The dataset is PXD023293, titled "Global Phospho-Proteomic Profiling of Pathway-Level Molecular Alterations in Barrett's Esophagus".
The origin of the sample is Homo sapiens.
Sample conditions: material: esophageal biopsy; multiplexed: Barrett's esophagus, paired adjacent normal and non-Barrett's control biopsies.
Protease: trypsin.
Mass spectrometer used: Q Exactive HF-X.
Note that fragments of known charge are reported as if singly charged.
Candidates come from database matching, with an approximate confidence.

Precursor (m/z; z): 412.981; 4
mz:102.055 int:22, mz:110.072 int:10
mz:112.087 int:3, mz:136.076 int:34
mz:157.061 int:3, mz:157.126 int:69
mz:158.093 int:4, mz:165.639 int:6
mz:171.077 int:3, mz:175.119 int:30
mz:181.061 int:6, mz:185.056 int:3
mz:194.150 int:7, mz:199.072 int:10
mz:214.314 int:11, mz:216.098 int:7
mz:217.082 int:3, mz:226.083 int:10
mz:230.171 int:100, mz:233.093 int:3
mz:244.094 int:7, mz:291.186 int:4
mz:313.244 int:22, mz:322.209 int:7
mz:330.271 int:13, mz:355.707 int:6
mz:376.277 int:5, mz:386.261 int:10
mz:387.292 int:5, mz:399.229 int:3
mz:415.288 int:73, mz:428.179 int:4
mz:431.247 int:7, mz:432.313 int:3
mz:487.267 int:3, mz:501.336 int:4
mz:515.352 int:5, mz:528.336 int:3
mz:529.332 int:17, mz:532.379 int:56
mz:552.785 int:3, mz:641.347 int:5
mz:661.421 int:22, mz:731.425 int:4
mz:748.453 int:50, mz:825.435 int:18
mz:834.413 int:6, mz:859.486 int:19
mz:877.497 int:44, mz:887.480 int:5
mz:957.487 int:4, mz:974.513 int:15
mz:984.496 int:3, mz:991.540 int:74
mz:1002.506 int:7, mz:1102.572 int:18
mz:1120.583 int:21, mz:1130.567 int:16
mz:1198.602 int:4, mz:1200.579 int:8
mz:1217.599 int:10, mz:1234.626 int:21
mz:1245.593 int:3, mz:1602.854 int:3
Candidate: GK(tmt)NENESEK(tmt)R
Reliability: 0.99
Alternatives: none in contention
Formula: C62[13C]8H119N19[15N]2O24; Theoretical neutral mass: 1647.8946 Da; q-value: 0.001; Neutral mass: 1647.895 Da
Peaks accounted for: 175.119 is y1, 532.379 is y2, 661.421 is y3, 748.453 is y4, 877.497 is y5, 991.540 is y6, 1120.583 is y7, 1234.626 is y8, 415.288 is b2, 529.332 is b3, 158.093 is y1-NH3, 515.352 is y2-NH3, 322.209 is y3-H2O²⁺, 731.425 is y4-NH3, 859.486 is y5-H2O, 974.513 is y6-NH3, 487.267 is y6-H2O²⁺, 1102.572 is y7-H2O, 1217.599 is y8-NH3, 641.347 is b4-NH3, 387.292 is a2, 501.336 is a3, 199.072 is internal-ES-H2O, 216.098 is internal-NE-CO, 217.082 is internal-ES, 226.083 is internal-NE-H2O, 244.094 is internal-NE, 102.055 is imm(E), 112.087 is imm(R-NH3), 230.171 is tag ion